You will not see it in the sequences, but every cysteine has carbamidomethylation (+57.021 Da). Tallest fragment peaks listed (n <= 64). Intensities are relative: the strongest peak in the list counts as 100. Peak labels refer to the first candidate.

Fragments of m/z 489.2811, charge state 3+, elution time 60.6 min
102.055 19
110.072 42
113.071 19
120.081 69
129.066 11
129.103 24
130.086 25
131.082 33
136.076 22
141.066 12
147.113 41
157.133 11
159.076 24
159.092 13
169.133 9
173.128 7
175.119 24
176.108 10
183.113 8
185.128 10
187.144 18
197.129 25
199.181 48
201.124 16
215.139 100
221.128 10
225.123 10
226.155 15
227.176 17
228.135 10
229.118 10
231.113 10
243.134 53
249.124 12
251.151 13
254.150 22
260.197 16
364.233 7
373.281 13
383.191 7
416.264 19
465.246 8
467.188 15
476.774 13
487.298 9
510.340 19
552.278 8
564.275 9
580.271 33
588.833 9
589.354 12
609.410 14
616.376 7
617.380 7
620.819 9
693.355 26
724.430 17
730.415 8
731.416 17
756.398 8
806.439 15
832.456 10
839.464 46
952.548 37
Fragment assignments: y1 +K (147.113), y2 +I (260.197), y3 +L (373.281), y3++ (187.144), y4 +H (510.340), y5 +V (609.410), y6 +D (724.430), y7 +N(+0.98) (839.464), y8 +L (952.548), y8++ (476.774), b2 +GT (159.076), y1-H2O (129.103), y1-NH3 (130.086), y10-H2O++ (588.833), b2-H2O (141.066), b3-H2O (254.150), b4-H2O (383.191), a2 (131.082), HLI internal (364.233), DVHL internal (465.246), N(+0.98)DVH internal (467.188), imm. E (102.055), imm. H (110.072)
Candidates:
1. GTIEILN(+0.98)DVHLIK (confidence 99%)
Modified residues: deamidation on N7
Theoretical neutral mass: 1464.8188 Da
Mass error: +1.8 ppm
Backbone bonds with an ion: 9 of 12
Residues the ladder does not order: G1-T2, I3-I5

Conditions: Protease used: trypsin. Which fragmentation method? HCD.